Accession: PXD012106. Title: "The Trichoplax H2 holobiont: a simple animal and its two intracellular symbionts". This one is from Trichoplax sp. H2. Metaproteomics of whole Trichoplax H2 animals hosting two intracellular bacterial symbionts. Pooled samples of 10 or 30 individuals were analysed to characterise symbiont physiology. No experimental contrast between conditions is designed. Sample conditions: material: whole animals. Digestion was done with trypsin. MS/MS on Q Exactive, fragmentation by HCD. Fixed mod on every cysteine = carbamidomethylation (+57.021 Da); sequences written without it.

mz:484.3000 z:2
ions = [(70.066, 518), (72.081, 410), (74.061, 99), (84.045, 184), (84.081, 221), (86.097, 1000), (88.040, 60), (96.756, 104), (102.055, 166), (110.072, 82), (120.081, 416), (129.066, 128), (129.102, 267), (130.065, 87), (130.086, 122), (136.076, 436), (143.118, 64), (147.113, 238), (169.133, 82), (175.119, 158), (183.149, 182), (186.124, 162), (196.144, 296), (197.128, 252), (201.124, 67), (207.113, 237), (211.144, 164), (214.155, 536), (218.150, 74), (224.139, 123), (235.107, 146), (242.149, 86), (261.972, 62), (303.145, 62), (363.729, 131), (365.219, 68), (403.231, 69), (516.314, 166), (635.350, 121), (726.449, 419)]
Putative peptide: QIPLIVER
Probability: 98%
Modifications: none; Elemental formula: C44H78N12O12; Calculated monoisotopic mass: 966.5862 Da; Mass error: -0.8 ppm; Intensity explained: 52%; Backbone bonds with an ion: 4 of 7; From protein: Rho-GAP domain-containing protein (TRIADDRAFT_38479, B3SBY9); Observed mass: 966.585 Da
Assignments: 70.066 is imm(P), 72.081 is imm(V), 84.045 is imm(E-H2O), 86.097 is imm(L/I), 102.055 is imm(E), 175.119 is y1, 183.149 is int. IP-CO, 211.144 is int. IP, 214.155 is a2, 224.139 is b2-H2O, 242.149 is b2, 363.729 is y6++, 403.231 is y3, 516.314 is y4, 726.449 is y6